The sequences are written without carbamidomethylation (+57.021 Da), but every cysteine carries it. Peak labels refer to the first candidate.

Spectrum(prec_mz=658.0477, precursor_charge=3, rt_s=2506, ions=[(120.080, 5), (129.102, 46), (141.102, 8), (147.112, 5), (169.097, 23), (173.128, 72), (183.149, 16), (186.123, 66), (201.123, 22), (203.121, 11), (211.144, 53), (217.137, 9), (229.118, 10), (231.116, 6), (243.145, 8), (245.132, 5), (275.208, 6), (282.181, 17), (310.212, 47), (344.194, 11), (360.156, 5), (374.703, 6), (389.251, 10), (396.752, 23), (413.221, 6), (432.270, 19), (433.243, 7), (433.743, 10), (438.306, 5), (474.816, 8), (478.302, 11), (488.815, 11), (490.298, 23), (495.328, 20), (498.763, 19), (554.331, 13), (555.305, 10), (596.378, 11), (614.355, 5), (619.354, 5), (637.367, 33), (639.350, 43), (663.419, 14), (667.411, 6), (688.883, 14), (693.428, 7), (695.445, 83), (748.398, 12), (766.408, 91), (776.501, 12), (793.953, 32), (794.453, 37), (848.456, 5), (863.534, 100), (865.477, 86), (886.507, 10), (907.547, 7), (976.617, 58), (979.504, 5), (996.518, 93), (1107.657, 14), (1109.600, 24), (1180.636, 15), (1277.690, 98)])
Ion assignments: {"120.080": "imm(F)", "129.102": "y1-H2O", "141.102": "int(PA-CO)", "147.112": "y1", "169.097": "int(PA)", "173.128": "a2", "183.149": "int(PL-CO)", "186.123": "int(GK)", "201.123": "b2", "203.121": "int(MV-CO)", "211.144": "int(PL)", "217.137": "int(IM-CO)", "229.118": "int(VE)", "231.116": "int(MV)", "243.145": "int(NK)", "245.132": "int(IM)", "275.208": "y2", "282.181": "int(PAI)", "310.212": "int(PLV)", "344.194": "int(TNK)", "360.156": "int(MVE)", "374.703": "y6-H2O++", "389.251": "y3", "396.752": "b8++", "413.221": "int(PAIM)", "432.270": "b9++", "433.243": "y7++", "438.306": "int(KPLV)", "478.302": "int(PLVPA)", "488.815": "b10++", "490.298": "y4", "498.763": "y8++", "554.331": "b11++", "555.305": "y9++", "596.378": "b6", "619.354": "y5-H2O", "637.367": "y5", "639.350": "y11++", "688.883": "y12++", "695.445": "b7", "748.398": "y6-H2O", "766.408": "y6", "793.953": "y14++", "794.453": "y14++ iso1", "848.456": "y7-NH3", "863.534": "b9", "865.477": "y7", "886.507": "y16++", "976.617": "b10", "996.518": "y8", "1107.657": "b11", "1109.600": "y9", "1180.636": "y10", "1277.690": "y11"}
Proposed peptide: SIGKPLVPAIMVEFTNKK 99%
Chemical formula: C91H154N22O24S
Calculated mass: 1971.1227 Da
Mass error: -0.7 ppm
Share of listed intensity explained: 94%
Order taken from the database: S1-I2, G3-K4, P5-L6

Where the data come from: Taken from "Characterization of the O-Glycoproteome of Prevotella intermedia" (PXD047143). The specimen is from Prevotella intermedia ATCC 25611 = DSM 20706. Sample conditions: strain: ATCC 25611. Digestion was done with trypsin. Spectra from Orbitrap Fusion Lumos.